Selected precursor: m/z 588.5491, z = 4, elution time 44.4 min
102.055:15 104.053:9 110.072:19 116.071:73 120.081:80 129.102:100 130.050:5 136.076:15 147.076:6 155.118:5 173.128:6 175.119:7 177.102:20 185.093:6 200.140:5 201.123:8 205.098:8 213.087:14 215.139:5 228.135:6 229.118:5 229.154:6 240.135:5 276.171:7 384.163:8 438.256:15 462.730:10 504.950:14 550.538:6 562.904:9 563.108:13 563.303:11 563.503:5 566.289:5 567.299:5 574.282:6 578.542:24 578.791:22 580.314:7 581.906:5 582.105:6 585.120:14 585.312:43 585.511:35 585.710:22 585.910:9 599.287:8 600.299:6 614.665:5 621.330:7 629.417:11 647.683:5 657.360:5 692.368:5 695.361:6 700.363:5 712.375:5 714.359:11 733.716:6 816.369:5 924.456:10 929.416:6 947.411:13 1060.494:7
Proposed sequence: FKLNYKVEEEFPDLSKHNN
Posterior probability: 0.90
Calculated mass: 2350.1594 Da; Error: +3.4 ppm; Intensity explained: 24%; Backbone bonds with an ion: 5 of 18; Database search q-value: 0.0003; Neutral mass: 2350.167 Da; Order not shown by the fragments: F1-K2, L3-F11, P12-D13, S15-K16, H17-N19
What each peak is: Imm-E = 102.06, Imm-H = 110.07, Imm-F = 120.08, Imm-Y = 136.08, b2 = 276.17, y3 = 384.16, b7-H2O++ = 438.26, y8++ = 462.73, b9-H2O++ = 567.30, y5 = 599.29, y6 = 712.38, b11++ = 714.36, y8 = 924.46

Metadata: Origin (species): Siniperca chuatsi. Experimental condition: material: fermented fish (Chouguiyu); treatment: spontaneous fermentation; time: 8 days fermentation; extract: peptide extract (0.01 M HCl, ethanol deproteinised). The peptides were not produced by a protease digestion step. Fragment spectra were generated by HCD and measured on Q Exactive HF.